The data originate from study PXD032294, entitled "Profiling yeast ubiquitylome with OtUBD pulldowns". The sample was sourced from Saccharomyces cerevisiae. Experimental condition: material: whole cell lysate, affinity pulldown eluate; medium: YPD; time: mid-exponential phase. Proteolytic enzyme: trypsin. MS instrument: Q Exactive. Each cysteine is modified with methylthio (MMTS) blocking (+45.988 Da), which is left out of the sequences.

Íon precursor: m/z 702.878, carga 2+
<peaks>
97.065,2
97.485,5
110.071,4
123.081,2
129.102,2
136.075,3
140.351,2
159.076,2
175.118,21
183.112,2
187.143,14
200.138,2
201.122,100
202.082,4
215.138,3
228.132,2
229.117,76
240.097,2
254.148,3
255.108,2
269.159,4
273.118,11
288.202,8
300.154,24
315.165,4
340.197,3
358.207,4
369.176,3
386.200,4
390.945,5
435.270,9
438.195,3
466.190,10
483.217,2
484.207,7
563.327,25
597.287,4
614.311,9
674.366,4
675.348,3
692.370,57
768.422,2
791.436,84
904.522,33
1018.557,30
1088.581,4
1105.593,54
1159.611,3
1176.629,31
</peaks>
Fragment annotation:
- 175.118: y1
- 288.202: y2
- 435.270: y3
- 563.327: y4
- 692.370: y5
- 791.436: y6
- 904.522: y7
- 1018.557: y8
- 1105.593: y9
- 1176.629: y10
- 229.117: b2
- 300.154: b3
- 614.311: b6
- 675.348: y5-NH3
- 1159.611: y10-NH3
- 369.176: b4-H2O
- 483.217: b5-H2O
- 597.287: b6-NH3
- 201.122: a2
- 159.076: internal AS
- 200.138: internal NL-CO
- 202.082: internal SN
- 228.132: internal NL
- 255.108: internal ASN-H2O
- 273.118: internal ASN
- 315.165: internal SNL
- 386.200: internal LASN
Shortlist:
1) DLASNLVEQFLR | confident, 99%
Modifications: none; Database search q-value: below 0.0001; Protein match: Importin beta SMX1 (SXM1, Q04175); Location: 575-586; Species: Saccharomyces cerevisiae; Precursor neutral mass: 1403.741 Da